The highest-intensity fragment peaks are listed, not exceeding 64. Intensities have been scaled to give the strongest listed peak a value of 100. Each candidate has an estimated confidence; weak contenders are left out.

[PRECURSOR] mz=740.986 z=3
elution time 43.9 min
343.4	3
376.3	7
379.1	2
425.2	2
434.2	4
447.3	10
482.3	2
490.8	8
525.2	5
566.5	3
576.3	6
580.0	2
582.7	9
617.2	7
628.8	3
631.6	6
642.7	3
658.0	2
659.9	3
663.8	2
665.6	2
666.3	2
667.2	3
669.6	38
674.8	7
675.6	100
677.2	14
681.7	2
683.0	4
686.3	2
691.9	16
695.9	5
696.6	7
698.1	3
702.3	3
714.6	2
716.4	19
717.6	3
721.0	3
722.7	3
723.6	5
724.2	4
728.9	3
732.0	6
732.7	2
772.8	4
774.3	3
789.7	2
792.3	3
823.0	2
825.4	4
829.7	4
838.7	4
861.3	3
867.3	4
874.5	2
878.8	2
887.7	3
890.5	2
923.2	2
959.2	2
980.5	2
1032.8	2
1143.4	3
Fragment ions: y4 (677.2) | y2 (447.3) | b8-H3PO4^2 (582.7) | b3 (617.2) | y1 (376.3) | y3 (576.3) | b7-H3PO4^2 (525.2) | b12-H3PO4^2 (838.7) | b10^2 (772.8) | b5 (867.3) | b12^2 (887.7) | y8-H3PO4 (1143.4) | y9-H3PO4^2 (628.8) | y6-H3PO4 (861.3) | y5 (792.3) | b4-H2O (686.3) | y6 (959.2) | b13-H3PO4^2 (874.5)
Best hit: [+229.1629]-YSHSYLS[+79.9663]DS[+79.9663]DTEAK[+229.1629]
ID confidence: 0.98
PTMs: a TMT 6/10/11-plex tag on the N-terminus, phosphorylation on S7, phosphorylation on S9 and a TMT 6/10/11-plex tag on K14 | Formula: C84[13C]8H141N19[15N]2O38P2 | Share of listed intensity explained: 23% | Bond coverage: 8 of 13 | Taxon: Homo sapiens | Neutral mass: 2219.936 Da

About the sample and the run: The origin of the sample is Homo sapiens. Sample conditions: strain: HEK293T; material: cells; extract: phosphopeptide enrichment (Fe-NTA); fraction: 2. Proteins were digested with trypsin. Spectra were acquired by CID fragmentation; the instrument was Orbitrap Fusion Lumos. Expect fragment mass errors of up to 0.5 m/z.